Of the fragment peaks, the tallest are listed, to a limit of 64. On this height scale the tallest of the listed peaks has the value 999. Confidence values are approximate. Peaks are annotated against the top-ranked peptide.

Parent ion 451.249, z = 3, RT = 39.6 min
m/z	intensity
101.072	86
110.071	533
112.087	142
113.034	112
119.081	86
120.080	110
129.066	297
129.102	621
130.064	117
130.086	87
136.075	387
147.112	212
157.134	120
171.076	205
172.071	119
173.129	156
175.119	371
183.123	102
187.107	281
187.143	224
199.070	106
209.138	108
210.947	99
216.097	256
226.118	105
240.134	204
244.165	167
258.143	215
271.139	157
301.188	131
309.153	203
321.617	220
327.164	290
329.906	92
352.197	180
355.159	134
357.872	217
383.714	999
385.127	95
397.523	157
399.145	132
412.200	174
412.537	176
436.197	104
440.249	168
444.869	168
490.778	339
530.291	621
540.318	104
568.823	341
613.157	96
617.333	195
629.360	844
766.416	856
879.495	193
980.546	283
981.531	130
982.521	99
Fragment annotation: 101.072 [int. AG-CO]; 110.071 [imm(H)]; 129.066 [int. AG]; 129.102 [y1-H2O]; 130.086 [y1-NH3]; 147.112 [y1]; 172.071 [int. NG]; 199.070 [b2-NH3]; 216.097 [b2]; 226.118 [int. AGP]; 240.134 [int. GVT-H2O]; 244.165 [y2]; 258.143 [int. GVT]; 271.139 [int. NGV]; 301.188 [y3]; 352.197 [int. TLH]; 355.159 [b4-NH3]; 383.714 [y8²⁺]; 440.249 [y9²⁺]; 490.778 [y10²⁺]; 530.291 [y6]; 540.318 [y11²⁺]; 568.823 [y12²⁺]; 617.333 [y13-NH3²⁺]; 629.360 [y7]; 766.416 [y8]; 879.495 [y9]; 980.546 [y10]
Top candidate: TNGVTLHVASAGPK [0.99]
Chemical formula: C58H98N18O19
Theoretical neutral mass: 1350.7256 Da
Bonds covered: 10 of 13
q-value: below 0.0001
Measured neutral mass: 1350.725 Da

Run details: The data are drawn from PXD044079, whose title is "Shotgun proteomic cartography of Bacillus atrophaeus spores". The material is from Bacillus atrophaeus ATCC 9372. Experimental condition: strain: ATCC 9372; material: spores; extract: SDS-PAGE single band, trypsin digest. Cleavage enzyme: trypsin. The instrument used was Q Exactive HF.